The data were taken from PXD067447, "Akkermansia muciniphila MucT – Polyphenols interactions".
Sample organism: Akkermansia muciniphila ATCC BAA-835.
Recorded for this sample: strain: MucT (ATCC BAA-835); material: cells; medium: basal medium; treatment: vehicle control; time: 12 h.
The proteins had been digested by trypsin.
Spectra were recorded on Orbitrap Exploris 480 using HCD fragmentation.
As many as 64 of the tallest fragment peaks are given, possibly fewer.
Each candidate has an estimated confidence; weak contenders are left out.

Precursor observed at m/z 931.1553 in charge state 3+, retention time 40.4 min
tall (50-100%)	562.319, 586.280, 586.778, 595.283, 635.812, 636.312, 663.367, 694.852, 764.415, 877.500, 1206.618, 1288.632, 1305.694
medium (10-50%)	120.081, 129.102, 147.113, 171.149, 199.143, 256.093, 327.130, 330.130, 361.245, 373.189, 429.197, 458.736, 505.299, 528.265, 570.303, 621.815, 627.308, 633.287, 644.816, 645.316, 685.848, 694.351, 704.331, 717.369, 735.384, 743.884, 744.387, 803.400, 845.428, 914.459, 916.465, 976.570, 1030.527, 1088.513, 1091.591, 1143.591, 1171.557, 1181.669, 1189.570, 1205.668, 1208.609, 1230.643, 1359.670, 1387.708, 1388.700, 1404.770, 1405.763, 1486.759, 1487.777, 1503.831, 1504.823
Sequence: RIEGNFQAGDTVVVVDDVITTGGSTLK
Confidence in the match: very high
Explained intensity: 84%
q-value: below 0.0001
From protein: Orotate phosphoribosyltransferase (pyrE, B2UPP1)
Position in protein: 115-141
Species: Akkermansia muciniphila
Matched peaks: 120.081 = imm(F) | 129.102 = y1-H2O+ | 147.113 = y1+ | 171.149 = internal VV-CO | 199.143 = internal VV | 330.130 = internal VDD | 361.245 = y3+ | 429.197 = internal VVDD | 458.736 = b8++ | 505.299 = y5+ | 562.319 = y6+ | 570.303 = b5+ | 586.280 = b11-H2O++ | 586.778 = b11-NH3++ | 595.283 = b11++ | 635.812 = b12-H2O++ | 636.312 = b12-NH3++ | 644.816 = b12++ | 645.316 = b12++ 13C | 663.367 = y7+ | 685.848 = b13-NH3++ | 694.351 = b13++ | 694.852 = b13++ 13C | 717.369 = b6+ | 743.884 = b14++ | 744.387 = b14++ 13C | 764.415 = y8+ | 845.428 = b7+ | 877.500 = y9+ | 916.465 = b8+ | 976.570 = y10+ | 1088.513 = b10+ | 1091.591 = y11+ | 1171.557 = b11-H2O+ | 1189.570 = b11+ | 1206.618 = y12+ | 1288.632 = b12+ | 1305.694 = y13+ | 1387.708 = b13+ | 1388.700 = b13+ 13C | 1404.770 = y14+ | 1405.763 = y14+ 13C | 1486.759 = b14+ | 1503.831 = y15+